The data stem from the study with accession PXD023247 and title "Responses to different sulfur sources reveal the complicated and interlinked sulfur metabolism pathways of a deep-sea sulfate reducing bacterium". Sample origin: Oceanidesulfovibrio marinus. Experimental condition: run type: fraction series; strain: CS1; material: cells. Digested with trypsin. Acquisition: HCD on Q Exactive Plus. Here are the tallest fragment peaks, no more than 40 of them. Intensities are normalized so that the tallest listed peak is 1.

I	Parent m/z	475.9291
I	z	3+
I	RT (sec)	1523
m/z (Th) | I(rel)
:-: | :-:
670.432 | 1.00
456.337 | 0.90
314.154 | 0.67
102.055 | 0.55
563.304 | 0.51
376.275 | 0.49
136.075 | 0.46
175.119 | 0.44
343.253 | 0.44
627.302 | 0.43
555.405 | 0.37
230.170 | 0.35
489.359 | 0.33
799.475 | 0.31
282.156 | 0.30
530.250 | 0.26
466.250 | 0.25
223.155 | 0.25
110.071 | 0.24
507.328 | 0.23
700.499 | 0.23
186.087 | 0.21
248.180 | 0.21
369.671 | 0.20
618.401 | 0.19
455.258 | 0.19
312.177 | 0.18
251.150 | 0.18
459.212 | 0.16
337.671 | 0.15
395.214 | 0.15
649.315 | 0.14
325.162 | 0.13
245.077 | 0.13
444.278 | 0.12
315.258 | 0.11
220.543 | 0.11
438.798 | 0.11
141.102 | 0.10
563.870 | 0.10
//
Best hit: [+229.1629]-ILVDEPAM[+15.9949]HR
Confidence: 0.99
Not ruled out: -
Modified residues: a TMT 6/10/11-plex tag on the N-terminus and oxidation on M8
Intensity explained: 67%
Bond coverage: 9 of 9
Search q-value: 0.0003
Protein match: 1,4-alpha-glucan branching enzyme GlgB (glgB, A0ABX6ND94)
Residues: 515-524
Taxon: Oceanidesulfovibrio marinus
Residues the ladder does not order: none
Ions assigned:
- immonium E, 102.055
- immonium H, 110.071
- y1, 175.119
- cleaved tag, 230.170
- int(DE), 245.077
- y5-CH4SO 2+, 282.156
- y2, 312.177
- y5 2+, 314.154
- a1, 315.258
- b1, 343.253
- y6-H2O 2+, 369.671
- y3-CH4SO, 395.214
- b2, 456.337
- y3, 459.212
- y4-CH4SO, 466.250
- y4, 530.250
- b3, 555.405
- y5-CH4SO, 563.304
- y5, 627.302
- b4, 670.432
- b5, 799.475